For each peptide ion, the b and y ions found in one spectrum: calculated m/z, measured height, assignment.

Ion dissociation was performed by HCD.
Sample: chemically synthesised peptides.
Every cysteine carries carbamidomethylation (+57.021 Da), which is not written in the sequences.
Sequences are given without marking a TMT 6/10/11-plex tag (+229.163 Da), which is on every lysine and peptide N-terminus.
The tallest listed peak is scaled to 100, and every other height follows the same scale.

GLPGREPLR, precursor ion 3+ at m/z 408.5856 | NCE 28
175.119: 73 (y1)
193.132: 7 (y3²⁺)
287.192: 9 (b1)
355.729: 31 (b5²⁺)
385.256: 63 (y3)
400.276: 90 (b2)
412.741: 10 (y7²⁺)
420.250: 55 (b6²⁺)
468.777: 26 (b7²⁺)
469.283: 15 (y8²⁺)
514.298: 30 (y4)
525.319: 100 (b8²⁺)
554.350: 12 (b4)

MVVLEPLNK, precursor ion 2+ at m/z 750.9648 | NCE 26
350.731: 2 (y4²⁺)
361.211: 38 (b1)
376.276: 14 (y1)
460.279: 49 (b2)
490.319: 13 (y2)
559.348: 49 (b3)
603.403: 3 (y3)
672.432: 35 (b4)
700.456: 100 (y4)
801.474: 65 (b5)
829.498: 23 (y5)
898.527: 1 (b6)
942.582: 21 (y6)
1011.611: 3 (b7)
1041.651: 18 (y7)
1125.654: 2 (b8)
1140.719: 12 (y8)

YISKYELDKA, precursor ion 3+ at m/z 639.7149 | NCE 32
393.234: 29 (b1)
447.313: 86 (y2)
475.807: 21 (b4²⁺)
506.318: 14 (b2)
557.339: 14 (b5²⁺)
562.340: 14 (y3)
621.860: 71 (b6²⁺)
662.897: 7 (y7²⁺)
675.424: 21 (y4)
678.402: 14 (b7²⁺)
706.414: 29 (y8²⁺)
735.916: 100 (b8²⁺)
762.956: 29 (y9²⁺)

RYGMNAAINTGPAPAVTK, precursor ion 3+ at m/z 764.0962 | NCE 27
372.744: 58 (y5²⁺)
376.276: 15 (y1)
408.263: 3 (y6²⁺)
456.789: 17 (y7²⁺)
461.742: 3 (b6²⁺)
477.323: 26 (y2)
485.300: 10 (y8²⁺)
497.261: 14 (b7²⁺)
535.824: 4 (y9²⁺)
553.803: 20 (b8²⁺)
576.392: 16 (y3)
592.845: 2 (y10²⁺)
610.824: 28 (b9²⁺)
661.348: 31 (b10²⁺)
689.859: 64 (b11²⁺)
737.397: 3 (b4)
738.385: 11 (b12²⁺)
744.482: 93 (y5)
773.904: 100 (b13²⁺)
815.519: 7 (y6)
822.430: 3 (b14²⁺)
857.948: 7 (b15²⁺)
907.483: 7 (b16²⁺)
912.572: 25 (y7)
958.007: 3 (b17²⁺)
969.593: 18 (y8)
993.514: 5 (b7)
1070.641: 5 (y9)
1106.598: 6 (b8)
1184.684: 6 (y10)
1220.641: 7 (b9)
1321.688: 4 (b10)
1378.710: 6 (b11)
1546.800: 5 (b13)

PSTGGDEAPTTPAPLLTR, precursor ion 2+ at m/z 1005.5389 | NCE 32
175.119: 37 (y1)
276.167: 7 (y2)
389.251: 5 (y3)
414.255: 26 (b2)
515.303: 21 (b3)
572.324: 11 (b4)
599.388: 19 (y5)
629.346: 8 (b5)
670.425: 3 (y6)
744.373: 100 (b6)
767.477: 40 (y7)
868.525: 8 (y8)
873.415: 55 (b7)
944.452: 74 (b8)
1066.625: 51 (y10)
1137.663: 40 (y11)
1243.600: 20 (b11)
1266.705: 43 (y12)
1411.690: 12 (b13)
1438.754: 5 (y14)
1495.775: 12 (y15)
1596.823: 4 (y16)
1683.855: 4 (y17)

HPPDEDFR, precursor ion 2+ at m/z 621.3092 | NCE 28
175.119: 4 (y1)
322.187: 100 (y2)
367.229: 65 (b1)
437.214: 2 (y3)
438.198: 3 (y7²⁺)
460.719: 2 (b6²⁺)
464.282: 1 (b2)
566.257: 14 (y4)
676.362: 12 (b4)
681.284: 2 (y5)
778.337: 3 (y6)
805.404: 2 (b5)
875.389: 54 (y7)
920.431: 52 (b6)
1067.500: 2 (b7)

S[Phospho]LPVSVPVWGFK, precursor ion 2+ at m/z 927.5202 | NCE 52
376.276: 100 (y1)
397.169: 91 (b1)
510.253: 5 (b2)
523.344: 35 (y2)
580.366: 60 (y3)
706.374: 3 (b4)
766.445: 29 (y4)
865.513: 5 (y5)
962.566: 10 (y6)

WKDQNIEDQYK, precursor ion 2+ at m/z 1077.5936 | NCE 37
376.276: 100 (y1)
539.339: 27 (y2)
667.398: 81 (y3)
744.398: 27 (b8²⁺)
782.425: 37 (y4)
808.428: 18 (b9²⁺)
869.972: 27 (y10²⁺)
888.534: 83 (b3)
911.467: 21 (y5)
1130.636: 31 (b5)
1243.720: 26 (b6)
1266.653: 28 (y8)
1487.789: 60 (b8)

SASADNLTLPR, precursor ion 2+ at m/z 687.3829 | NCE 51
175.119: 46 (y1)
272.172: 38 (y2)
317.202: 38 (b1)
385.256: 7 (y3)
388.239: 27 (b2)
475.271: 39 (b3)
486.303: 4 (y4)
546.308: 23 (b4)
599.388: 3 (y5)
661.335: 100 (b5)
713.430: 11 (y6)
775.378: 50 (b6)
888.462: 3 (b7)

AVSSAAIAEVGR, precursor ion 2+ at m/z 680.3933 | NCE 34
175.119: 43 (y1)
232.140: 12 (y2)
301.207: 98 (b1)
331.209: 85 (y3)
358.208: 1 (y7²⁺)
400.276: 61 (b2)
460.251: 7 (y4)
487.308: 21 (b3)
531.289: 16 (y5)
574.340: 18 (b4)
644.373: 12 (y6)
645.377: 35 (b5)
715.410: 18 (y7)
716.414: 100 (b6)
786.447: 16 (y8)
829.498: 43 (b7)
873.479: 18 (y9)
900.535: 26 (b8)
960.511: 56 (y10)
1029.578: 42 (b9)
1059.579: 48 (y11)
1128.646: 7 (b10)
1185.668: 11 (b11)

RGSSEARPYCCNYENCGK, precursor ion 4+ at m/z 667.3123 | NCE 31
297.168: 22 (y3²⁺)
354.189: 12 (y4²⁺)
373.703: 5 (b5²⁺)
376.276: 20 (y1)
386.271: 1 (b1)
409.222: 1 (b6²⁺)
433.297: 100 (y2)
443.293: 2 (b2)
487.272: 7 (b7²⁺)
500.242: 3 (y6²⁺)
518.577: 9 (b11³⁺)
556.591: 74 (b12³⁺)
557.263: 26 (y7²⁺)
593.328: 58 (y3)
610.945: 46 (b13³⁺)
617.331: 4 (b9²⁺)
653.959: 91 (b14³⁺)
691.974: 42 (b15³⁺)
697.346: 3 (b10²⁺)
707.371: 80 (y4)
745.317: 15 (b16³⁺)
746.399: 4 (b5)
764.325: 2 (b17³⁺)
777.361: 4 (b11²⁺)
834.383: 95 (b12²⁺)
836.413: 26 (y5)
915.914: 45 (b13²⁺)
980.436: 67 (b14²⁺)
999.477: 4 (y6)
1037.457: 34 (b15²⁺)